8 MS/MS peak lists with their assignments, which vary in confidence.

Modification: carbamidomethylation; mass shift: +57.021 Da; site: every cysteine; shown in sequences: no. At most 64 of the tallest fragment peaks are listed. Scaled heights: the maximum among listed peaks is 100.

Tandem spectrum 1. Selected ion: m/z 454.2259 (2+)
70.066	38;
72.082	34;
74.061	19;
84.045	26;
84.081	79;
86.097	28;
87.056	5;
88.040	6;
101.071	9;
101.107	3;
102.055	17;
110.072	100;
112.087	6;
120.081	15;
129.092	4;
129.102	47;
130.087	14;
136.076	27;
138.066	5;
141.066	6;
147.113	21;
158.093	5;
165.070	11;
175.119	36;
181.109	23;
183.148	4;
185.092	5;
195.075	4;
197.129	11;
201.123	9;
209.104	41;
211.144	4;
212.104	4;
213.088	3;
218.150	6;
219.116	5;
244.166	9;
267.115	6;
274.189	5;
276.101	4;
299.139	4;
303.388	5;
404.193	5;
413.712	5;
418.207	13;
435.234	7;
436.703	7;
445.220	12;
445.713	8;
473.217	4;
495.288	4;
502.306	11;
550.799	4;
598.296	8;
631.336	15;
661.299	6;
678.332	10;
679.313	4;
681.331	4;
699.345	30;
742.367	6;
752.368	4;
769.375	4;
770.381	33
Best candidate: HATYPYR - very high, 99%
Fragment assignments:
70.066	38 "P immonium";
72.082	34 "unassigned";
74.061	19 "T immonium";
84.045	26 "unassigned";
84.081	79 "unassigned";
86.097	28 "unassigned";
87.056	5 "unassigned";
88.040	6 "unassigned";
101.071	9 "unassigned";
101.107	3 "unassigned";
102.055	17 "unassigned";
110.072	100 "H immonium";
112.087	6 "R-NH3 immonium";
120.081	15 "unassigned";
129.092	4 "unassigned";
129.102	47 "unassigned";
130.087	14 "unassigned";
136.076	27 "Y immonium";
138.066	5 "unassigned";
141.066	6 "unassigned";
147.113	21 "unassigned";
158.093	5 "y1-NH3";
165.070	11 "unassigned";
175.119	36 "y1";
181.109	23 "a2";
183.148	4 "unassigned";
185.092	5 "unassigned";
195.075	4 "unassigned";
197.129	11 "unassigned";
201.123	9 "unassigned";
209.104	41 "b2";
211.144	4 "unassigned";
212.104	4 "unassigned";
213.088	3 "unassigned";
218.150	6 "unassigned";
219.116	5 "unassigned";
244.166	9 "unassigned";
267.115	6 "unassigned";
274.189	5 "unassigned";
276.101	4 "unassigned";
299.139	4 "unassigned";
303.388	5 "unassigned";
404.193	5 "unassigned";
413.712	5 "unassigned";
418.207	13 "y3-NH3";
435.234	7 "y3";
436.703	7 "unassigned";
445.220	12 "precursor-H2O^2";
445.713	8 "precursor-NH3^2";
473.217	4 "b4";
495.288	4 "unassigned";
502.306	11 "unassigned";
550.799	4 "unassigned";
598.296	8 "y4";
631.336	15 "unassigned";
661.299	6 "unassigned";
678.332	10 "unassigned";
679.313	4 "unassigned";
681.331	4 "y5-H2O";
699.345	30 "y5";
742.367	6 "unassigned";
752.368	4 "y6-H2O";
769.375	4 "unassigned";
770.381	33 "y6"

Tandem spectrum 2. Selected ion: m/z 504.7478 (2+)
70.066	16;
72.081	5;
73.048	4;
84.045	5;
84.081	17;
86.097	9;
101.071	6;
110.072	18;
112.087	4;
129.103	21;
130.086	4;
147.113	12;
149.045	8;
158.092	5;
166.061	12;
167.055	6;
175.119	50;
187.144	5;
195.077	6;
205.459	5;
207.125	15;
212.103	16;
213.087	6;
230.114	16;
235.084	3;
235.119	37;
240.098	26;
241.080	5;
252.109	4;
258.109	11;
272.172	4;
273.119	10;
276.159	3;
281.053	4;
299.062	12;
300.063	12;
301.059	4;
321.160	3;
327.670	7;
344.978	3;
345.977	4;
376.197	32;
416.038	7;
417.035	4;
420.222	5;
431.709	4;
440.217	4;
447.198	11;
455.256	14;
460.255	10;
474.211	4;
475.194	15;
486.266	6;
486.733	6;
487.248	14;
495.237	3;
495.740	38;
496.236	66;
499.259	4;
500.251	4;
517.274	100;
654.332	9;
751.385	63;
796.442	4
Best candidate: QEPHPGTSR - very high, 99%
Fragment assignments:
70.066	16 "P immonium";
72.081	5 "unassigned";
73.048	4 "unassigned";
84.045	5 "E-H2O immonium";
84.081	17 "unassigned";
86.097	9 "unassigned";
101.071	6 "a1";
110.072	18 "H immonium";
112.087	4 "R-NH3 immonium";
129.103	21 "unassigned";
130.086	4 "unassigned";
147.113	12 "unassigned";
149.045	8 "unassigned";
158.092	5 "y1-NH3";
166.061	12 "unassigned";
167.055	6 "unassigned";
175.119	50 "y1";
187.144	5 "unassigned";
195.077	6 "unassigned";
205.459	5 "unassigned";
207.125	15 "int PH-CO";
212.103	16 "unassigned";
213.087	6 "unassigned";
230.114	16 "a2";
235.084	3 "unassigned";
235.119	37 "int PH";
240.098	26 "b2-H2O";
241.080	5 "b2-NH3";
252.109	4 "unassigned";
258.109	11 "b2";
272.172	4 "unassigned";
273.119	10 "unassigned";
276.159	3 "unassigned";
281.053	4 "unassigned";
299.062	12 "unassigned";
300.063	12 "unassigned";
301.059	4 "unassigned";
321.160	3 "unassigned";
327.670	7 "y6^2";
344.978	3 "unassigned";
345.977	4 "unassigned";
376.197	32 "y7^2";
416.038	7 "unassigned";
417.035	4 "unassigned";
420.222	5 "y4";
431.709	4 "y8-H2O^2";
440.217	4 "unassigned";
447.198	11 "unassigned";
455.256	14 "unassigned";
460.255	10 "unassigned";
474.211	4 "b4-H2O";
475.194	15 "b4-NH3";
486.266	6 "unassigned";
486.733	6 "unassigned";
487.248	14 "unassigned";
495.237	3 "unassigned";
495.740	38 "precursor-H2O^2";
496.236	66 "precursor-NH3^2";
499.259	4 "y5-H2O";
500.251	4 "y5-NH3";
517.274	100 "y5";
654.332	9 "y6";
751.385	63 "y7";
796.442	4 "unassigned"

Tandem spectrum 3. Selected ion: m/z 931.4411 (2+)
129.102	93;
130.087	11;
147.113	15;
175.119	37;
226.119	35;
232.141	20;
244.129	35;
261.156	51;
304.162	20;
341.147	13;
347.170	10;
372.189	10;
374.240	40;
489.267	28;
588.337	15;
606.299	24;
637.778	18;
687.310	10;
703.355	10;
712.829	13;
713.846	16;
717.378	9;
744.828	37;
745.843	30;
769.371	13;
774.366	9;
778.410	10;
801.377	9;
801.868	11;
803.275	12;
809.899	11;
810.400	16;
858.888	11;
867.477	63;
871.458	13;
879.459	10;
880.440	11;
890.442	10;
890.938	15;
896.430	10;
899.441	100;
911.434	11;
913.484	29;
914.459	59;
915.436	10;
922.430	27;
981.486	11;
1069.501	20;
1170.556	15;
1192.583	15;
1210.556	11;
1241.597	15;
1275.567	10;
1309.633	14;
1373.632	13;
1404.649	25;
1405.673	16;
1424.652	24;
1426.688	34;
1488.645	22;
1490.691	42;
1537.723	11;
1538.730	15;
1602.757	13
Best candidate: AGDKPHM[+15.9949]QTYEVDLNK - very high, 99%
Fragment assignments:
129.102	93 "y1-H2O";
130.087	11 "y1-NH3";
147.113	15 "y1";
175.119	37 "unassigned";
226.119	35 "unassigned";
232.141	20 "unassigned";
244.129	35 "y2-NH3";
261.156	51 "y2";
304.162	20 "unassigned";
341.147	13 "unassigned";
347.170	10 "unassigned";
372.189	10 "b4";
374.240	40 "y3";
489.267	28 "y4";
588.337	15 "y5";
606.299	24 "b6";
637.778	18 "b11^2";
687.310	10 "b12^2";
703.355	10 "unassigned";
712.829	13 "unassigned";
713.846	16 "unassigned";
717.378	9 "y6";
744.828	37 "b13^2";
745.843	30 "y12^2";
769.371	13 "unassigned";
774.366	9 "unassigned";
778.410	10 "unassigned";
801.377	9 "b14^2";
801.868	11 "unassigned";
803.275	12 "unassigned";
809.899	11 "y13^2";
810.400	16 "y13^2 M+1";
858.888	11 "unassigned";
867.477	63 "unassigned";
871.458	13 "unassigned";
879.459	10 "unassigned";
880.440	11 "y7";
890.442	10 "unassigned";
890.938	15 "unassigned";
896.430	10 "unassigned";
899.441	100 "precursor-CH4SO^2";
911.434	11 "unassigned";
913.484	29 "unassigned";
914.459	59 "unassigned";
915.436	10 "unassigned";
922.430	27 "precursor-H2O^2";
981.486	11 "y8";
1069.501	20 "unassigned";
1170.556	15 "unassigned";
1192.583	15 "y10-CH4SO";
1210.556	11 "b11-CH4SO";
1241.597	15 "unassigned";
1275.567	10 "unassigned";
1309.633	14 "unassigned";
1373.632	13 "b12";
1404.649	25 "unassigned";
1405.673	16 "unassigned";
1424.652	24 "b13-CH4SO";
1426.688	34 "y12-CH4SO";
1488.645	22 "b13";
1490.691	42 "y12";
1537.723	11 "b14-CH4SO";
1538.730	15 "b14-CH4SO M+1";
1602.757	13 "unassigned"

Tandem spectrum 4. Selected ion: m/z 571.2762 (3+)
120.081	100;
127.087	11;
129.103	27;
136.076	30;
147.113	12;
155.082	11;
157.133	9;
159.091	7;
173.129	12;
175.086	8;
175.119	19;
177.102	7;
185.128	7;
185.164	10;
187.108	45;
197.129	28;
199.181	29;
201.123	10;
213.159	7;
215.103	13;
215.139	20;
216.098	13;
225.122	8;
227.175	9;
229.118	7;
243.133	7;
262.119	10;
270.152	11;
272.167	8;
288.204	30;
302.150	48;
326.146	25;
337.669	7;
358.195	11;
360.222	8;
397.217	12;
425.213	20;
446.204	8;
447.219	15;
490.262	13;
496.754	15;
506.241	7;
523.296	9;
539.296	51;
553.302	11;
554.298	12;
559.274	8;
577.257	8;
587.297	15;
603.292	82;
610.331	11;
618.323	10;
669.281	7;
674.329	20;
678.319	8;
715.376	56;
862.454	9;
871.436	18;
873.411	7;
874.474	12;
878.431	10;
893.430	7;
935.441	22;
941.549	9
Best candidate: DVTNFTVGGFAPM[+15.9949]SPR - very high, 99%
Fragment assignments:
120.081	100 "F immonium";
127.087	11 "unassigned";
129.103	27 "unassigned";
136.076	30 "unassigned";
147.113	12 "unassigned";
155.082	11 "unassigned";
157.133	9 "unassigned";
159.091	7 "unassigned";
173.129	12 "unassigned";
175.086	8 "unassigned";
175.119	19 "y1";
177.102	7 "unassigned";
185.128	7 "unassigned";
185.164	10 "unassigned";
187.108	45 "a2";
197.129	28 "unassigned";
199.181	29 "unassigned";
201.123	10 "unassigned";
213.159	7 "unassigned";
215.103	13 "b2";
215.139	20 "unassigned";
216.098	13 "unassigned";
225.122	8 "unassigned";
227.175	9 "unassigned";
229.118	7 "unassigned";
243.133	7 "unassigned";
262.119	10 "int GGF";
270.152	11 "y5-CH4SO^2";
272.167	8 "unassigned";
288.204	30 "unassigned";
302.150	48 "y5^2";
326.146	25 "unassigned";
337.669	7 "y6^2";
358.195	11 "unassigned";
360.222	8 "unassigned";
397.217	12 "unassigned";
425.213	20 "unassigned";
446.204	8 "unassigned";
447.219	15 "unassigned";
490.262	13 "unassigned";
496.754	15 "unassigned";
506.241	7 "y4";
523.296	9 "unassigned";
539.296	51 "y5-CH4SO";
553.302	11 "unassigned";
554.298	12 "unassigned";
559.274	8 "y11-H2O^2";
577.257	8 "b5";
587.297	15 "unassigned";
603.292	82 "y5";
610.331	11 "y6-CH4SO";
618.323	10 "unassigned";
669.281	7 "unassigned";
674.329	20 "y6";
678.319	8 "unassigned";
715.376	56 "unassigned";
862.454	9 "unassigned";
871.436	18 "unassigned";
873.411	7 "b9-H2O";
874.474	12 "unassigned";
878.431	10 "unassigned";
893.430	7 "unassigned";
935.441	22 "y9";
941.549	9 "unassigned"

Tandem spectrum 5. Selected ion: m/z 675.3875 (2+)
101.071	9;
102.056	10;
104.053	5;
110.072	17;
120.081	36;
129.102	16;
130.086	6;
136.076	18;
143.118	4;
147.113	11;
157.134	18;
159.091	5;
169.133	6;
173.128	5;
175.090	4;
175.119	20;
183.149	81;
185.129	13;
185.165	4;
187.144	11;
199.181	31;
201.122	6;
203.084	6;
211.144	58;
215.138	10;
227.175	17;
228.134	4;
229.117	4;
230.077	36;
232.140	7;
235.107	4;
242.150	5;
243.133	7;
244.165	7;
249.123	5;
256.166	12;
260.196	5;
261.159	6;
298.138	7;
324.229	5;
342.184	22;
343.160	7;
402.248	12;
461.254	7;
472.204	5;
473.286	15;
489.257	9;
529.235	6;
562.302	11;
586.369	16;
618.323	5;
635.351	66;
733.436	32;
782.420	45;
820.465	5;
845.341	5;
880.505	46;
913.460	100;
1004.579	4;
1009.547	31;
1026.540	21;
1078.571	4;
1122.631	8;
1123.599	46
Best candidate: ILPIMFPSLYR - very high, 99%
Fragment assignments:
101.071	9 "unassigned";
102.056	10 "unassigned";
104.053	5 "M immonium";
110.072	17 "unassigned";
120.081	36 "F immonium";
129.102	16 "unassigned";
130.086	6 "unassigned";
136.076	18 "Y immonium";
143.118	4 "unassigned";
147.113	11 "unassigned";
157.134	18 "unassigned";
159.091	5 "unassigned";
169.133	6 "unassigned";
173.128	5 "unassigned";
175.090	4 "unassigned";
175.119	20 "y1";
183.149	81 "unassigned";
185.129	13 "unassigned";
185.165	4 "unassigned";
187.144	11 "unassigned";
199.181	31 "a2";
201.122	6 "unassigned";
203.084	6 "unassigned";
211.144	58 "unassigned";
215.138	10 "unassigned";
227.175	17 "b2";
228.134	4 "unassigned";
229.117	4 "unassigned";
230.077	36 "unassigned";
232.140	7 "unassigned";
235.107	4 "unassigned";
242.150	5 "unassigned";
243.133	7 "unassigned";
244.165	7 "unassigned";
249.123	5 "unassigned";
256.166	12 "unassigned";
260.196	5 "unassigned";
261.159	6 "unassigned";
298.138	7 "unassigned";
324.229	5 "b3";
342.184	22 "int PIM";
343.160	7 "unassigned";
402.248	12 "unassigned";
461.254	7 "unassigned";
472.204	5 "unassigned";
473.286	15 "unassigned";
489.257	9 "int PIMF";
529.235	6 "unassigned";
562.302	11 "y9^2";
586.369	16 "unassigned";
618.323	5 "y5-NH3";
635.351	66 "y5";
733.436	32 "unassigned";
782.420	45 "y6";
820.465	5 "unassigned";
845.341	5 "unassigned";
880.505	46 "unassigned";
913.460	100 "y7";
1004.579	4 "unassigned";
1009.547	31 "unassigned";
1026.540	21 "y8";
1078.571	4 "unassigned";
1122.631	8 "unassigned";
1123.599	46 "y9"

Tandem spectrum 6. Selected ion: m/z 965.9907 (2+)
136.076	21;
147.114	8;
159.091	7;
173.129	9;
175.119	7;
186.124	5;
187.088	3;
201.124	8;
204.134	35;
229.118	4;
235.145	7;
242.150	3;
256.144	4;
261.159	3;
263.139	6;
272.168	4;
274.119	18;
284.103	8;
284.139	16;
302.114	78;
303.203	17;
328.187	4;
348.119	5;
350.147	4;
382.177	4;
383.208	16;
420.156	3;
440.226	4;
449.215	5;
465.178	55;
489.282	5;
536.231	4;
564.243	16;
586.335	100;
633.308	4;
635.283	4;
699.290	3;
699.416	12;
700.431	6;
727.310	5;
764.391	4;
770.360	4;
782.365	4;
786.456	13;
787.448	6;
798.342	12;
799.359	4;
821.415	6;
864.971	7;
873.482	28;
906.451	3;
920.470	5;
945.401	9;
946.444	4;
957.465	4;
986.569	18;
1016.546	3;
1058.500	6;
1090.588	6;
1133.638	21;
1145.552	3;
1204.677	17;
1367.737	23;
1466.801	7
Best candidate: DWYVYAFLSSLPWVGK - very high, 99%
Fragment assignments:
136.076	21 "Y immonium";
147.114	8 "y1";
159.091	7 "W immonium";
173.129	9 "int LS-CO";
175.119	7 "unassigned";
186.124	5 "y2-H2O";
187.088	3 "unassigned";
201.124	8 "int LS";
204.134	35 "y2";
229.118	4 "unassigned";
235.145	7 "int YV-CO";
242.150	3 "unassigned";
256.144	4 "int PW-CO";
261.159	3 "int FL";
263.139	6 "int YV";
272.168	4 "unassigned";
274.119	18 "a2";
284.103	8 "b2-H2O";
284.139	16 "int PW";
302.114	78 "b2";
303.203	17 "y3";
328.187	4 "unassigned";
348.119	5 "unassigned";
350.147	4 "int WY";
382.177	4 "int YAF";
383.208	16 "int PWV";
420.156	3 "unassigned";
440.226	4 "int PWVG";
449.215	5 "unassigned";
465.178	55 "b3";
489.282	5 "y4";
536.231	4 "unassigned";
564.243	16 "b4";
586.335	100 "y5";
633.308	4 "unassigned";
635.283	4 "unassigned";
699.290	3 "unassigned";
699.416	12 "y6";
700.431	6 "unassigned";
727.310	5 "b5";
764.391	4 "unassigned";
770.360	4 "unassigned";
782.365	4 "unassigned";
786.456	13 "y7";
787.448	6 "unassigned";
798.342	12 "b6";
799.359	4 "unassigned";
821.415	6 "unassigned";
864.971	7 "unassigned";
873.482	28 "y8";
906.451	3 "unassigned";
920.470	5 "unassigned";
945.401	9 "unassigned";
946.444	4 "unassigned";
957.465	4 "unassigned";
986.569	18 "y9";
1016.546	3 "unassigned";
1058.500	6 "b8";
1090.588	6 "unassigned";
1133.638	21 "y10";
1145.552	3 "unassigned";
1204.677	17 "y11";
1367.737	23 "y12";
1466.801	7 "y13"

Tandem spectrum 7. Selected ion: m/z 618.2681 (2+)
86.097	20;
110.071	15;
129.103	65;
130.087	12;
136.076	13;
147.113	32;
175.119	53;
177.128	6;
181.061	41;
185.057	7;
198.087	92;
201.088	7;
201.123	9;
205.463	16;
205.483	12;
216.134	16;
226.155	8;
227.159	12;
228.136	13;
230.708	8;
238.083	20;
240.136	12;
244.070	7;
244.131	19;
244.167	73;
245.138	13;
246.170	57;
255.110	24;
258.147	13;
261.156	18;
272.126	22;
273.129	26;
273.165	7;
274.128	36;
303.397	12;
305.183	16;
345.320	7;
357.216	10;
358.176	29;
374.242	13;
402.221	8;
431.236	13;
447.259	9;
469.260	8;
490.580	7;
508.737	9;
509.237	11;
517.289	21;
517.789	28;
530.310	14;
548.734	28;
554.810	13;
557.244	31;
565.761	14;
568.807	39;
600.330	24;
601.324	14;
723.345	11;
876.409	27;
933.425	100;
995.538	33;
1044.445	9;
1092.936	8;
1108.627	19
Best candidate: no reliable match

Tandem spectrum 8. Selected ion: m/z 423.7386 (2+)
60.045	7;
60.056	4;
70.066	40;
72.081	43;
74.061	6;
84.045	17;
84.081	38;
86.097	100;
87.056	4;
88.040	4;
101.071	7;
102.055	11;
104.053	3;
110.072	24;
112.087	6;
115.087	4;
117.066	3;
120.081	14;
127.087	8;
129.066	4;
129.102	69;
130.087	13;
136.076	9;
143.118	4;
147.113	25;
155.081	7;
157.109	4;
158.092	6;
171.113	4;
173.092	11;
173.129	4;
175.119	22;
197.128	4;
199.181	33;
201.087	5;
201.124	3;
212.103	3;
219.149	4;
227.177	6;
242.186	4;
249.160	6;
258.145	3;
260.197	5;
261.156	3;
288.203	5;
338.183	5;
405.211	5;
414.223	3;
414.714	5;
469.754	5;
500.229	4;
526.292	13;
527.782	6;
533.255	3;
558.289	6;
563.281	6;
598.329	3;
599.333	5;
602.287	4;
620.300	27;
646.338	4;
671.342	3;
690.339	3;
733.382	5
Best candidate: LLGSAGSNK - high, 90%
Fragment assignments:
60.045	7 "S immonium";
60.056	4 "unassigned";
70.066	40 "unassigned";
72.081	43 "unassigned";
74.061	6 "unassigned";
84.045	17 "unassigned";
84.081	38 "K-NH3 immonium";
86.097	100 "L/I immonium";
87.056	4 "N immonium";
88.040	4 "unassigned";
101.071	7 "unassigned";
102.055	11 "unassigned";
104.053	3 "unassigned";
110.072	24 "unassigned";
112.087	6 "unassigned";
115.087	4 "unassigned";
117.066	3 "unassigned";
120.081	14 "unassigned";
127.087	8 "unassigned";
129.066	4 "unassigned";
129.102	69 "y1-H2O";
130.087	13 "y1-NH3";
136.076	9 "unassigned";
143.118	4 "unassigned";
147.113	25 "y1";
155.081	7 "unassigned";
157.109	4 "unassigned";
158.092	6 "unassigned";
171.113	4 "unassigned";
173.092	11 "unassigned";
173.129	4 "unassigned";
175.119	22 "unassigned";
197.128	4 "unassigned";
199.181	33 "a2";
201.087	5 "unassigned";
201.124	3 "unassigned";
212.103	3 "unassigned";
219.149	4 "unassigned";
227.177	6 "b2";
242.186	4 "unassigned";
249.160	6 "unassigned";
258.145	3 "int LGS";
260.197	5 "unassigned";
261.156	3 "y2";
288.203	5 "unassigned";
338.183	5 "unassigned";
405.211	5 "y4";
414.223	3 "unassigned";
414.714	5 "unassigned";
469.754	5 "unassigned";
500.229	4 "unassigned";
526.292	13 "unassigned";
527.782	6 "unassigned";
533.255	3 "unassigned";
558.289	6 "unassigned";
563.281	6 "y6";
598.329	3 "unassigned";
599.333	5 "unassigned";
602.287	4 "y7-H2O";
620.300	27 "y7";
646.338	4 "unassigned";
671.342	3 "unassigned";
690.339	3 "unassigned";
733.382	5 "y8"

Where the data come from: Sample origin: Homo sapiens. Digestion enzyme: trypsin. Instrument: Q Exactive HF (fragmentation by HCD).